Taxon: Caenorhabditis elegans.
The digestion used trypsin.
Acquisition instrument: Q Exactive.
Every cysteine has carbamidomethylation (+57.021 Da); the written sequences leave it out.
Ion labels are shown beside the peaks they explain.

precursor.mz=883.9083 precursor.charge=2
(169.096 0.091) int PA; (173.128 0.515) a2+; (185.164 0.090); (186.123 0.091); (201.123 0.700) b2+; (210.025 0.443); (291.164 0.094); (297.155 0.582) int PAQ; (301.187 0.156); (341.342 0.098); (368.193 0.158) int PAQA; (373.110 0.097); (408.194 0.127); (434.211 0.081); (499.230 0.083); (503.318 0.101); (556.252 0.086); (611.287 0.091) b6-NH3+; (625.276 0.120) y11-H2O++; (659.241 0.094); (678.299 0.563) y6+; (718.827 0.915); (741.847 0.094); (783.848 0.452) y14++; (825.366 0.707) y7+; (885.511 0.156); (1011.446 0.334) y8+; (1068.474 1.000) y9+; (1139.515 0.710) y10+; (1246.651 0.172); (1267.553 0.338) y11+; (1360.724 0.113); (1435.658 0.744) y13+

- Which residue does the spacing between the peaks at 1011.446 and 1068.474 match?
  The interval measures 57.028 and matches glycine (G), residue mass 57.021.

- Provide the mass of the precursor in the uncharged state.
  1765.802 Da [(m/z − 1.00728) × 2].

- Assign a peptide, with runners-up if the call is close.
  TVMPAQAGWFGCQSAR
Confidence in the match: 99%

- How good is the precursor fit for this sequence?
  Calc. m/z 883.9087, error -0.5 ppm.